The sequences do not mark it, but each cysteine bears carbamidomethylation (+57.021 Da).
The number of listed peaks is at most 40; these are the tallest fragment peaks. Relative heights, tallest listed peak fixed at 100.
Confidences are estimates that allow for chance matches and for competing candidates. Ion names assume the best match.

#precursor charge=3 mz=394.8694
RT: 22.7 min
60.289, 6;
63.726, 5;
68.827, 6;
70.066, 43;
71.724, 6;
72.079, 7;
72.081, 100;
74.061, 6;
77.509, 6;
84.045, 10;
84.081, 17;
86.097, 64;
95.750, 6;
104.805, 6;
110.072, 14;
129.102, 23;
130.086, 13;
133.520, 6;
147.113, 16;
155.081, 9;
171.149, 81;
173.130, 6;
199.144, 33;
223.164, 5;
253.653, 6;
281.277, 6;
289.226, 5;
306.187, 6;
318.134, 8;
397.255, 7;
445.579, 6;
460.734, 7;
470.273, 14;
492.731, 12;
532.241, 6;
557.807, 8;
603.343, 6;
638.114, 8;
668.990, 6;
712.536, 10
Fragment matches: 147.113 -> y1, 74.061 -> y1++, 397.255 -> y3, 492.731 -> y9++, 199.144 -> b2, 129.102 -> y1-H2O, 130.086 -> y1-NH3, 460.734 -> y9-CH4SO++, 171.149 -> a2, 155.081 -> internal PG, 70.066 -> imm P, 72.081 -> imm V, 84.081 -> imm K-NH3, 86.097 -> imm L/I, 110.072 -> imm H
Match: VVPGM(ox)GNDHLK (90%)
Monoisotopic mass: 1181.5863 Da | Intensity explained: 72% | Cleavages seen: 3 of 10 | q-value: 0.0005 | Protein match: 6-phosphogluconate dehydrogenase, decarboxylating (CNAG_07561, J9VI11) | Protein positions: 458-468 | Species: Cryptococcus neoformans | Measured neutral mass: 1181.586 Da | Order taken from the database: P3-D8, H9-L10

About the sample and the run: Source species: Cryptococcus neoformans VNI. Experimental condition: strain: clinical isolate 2807 (VNI); material: cytoplasmic protein extract of yeast cells; medium: minimal medium. Cleavage enzyme: trypsin. The instrument in this experiment was Q Exactive HF.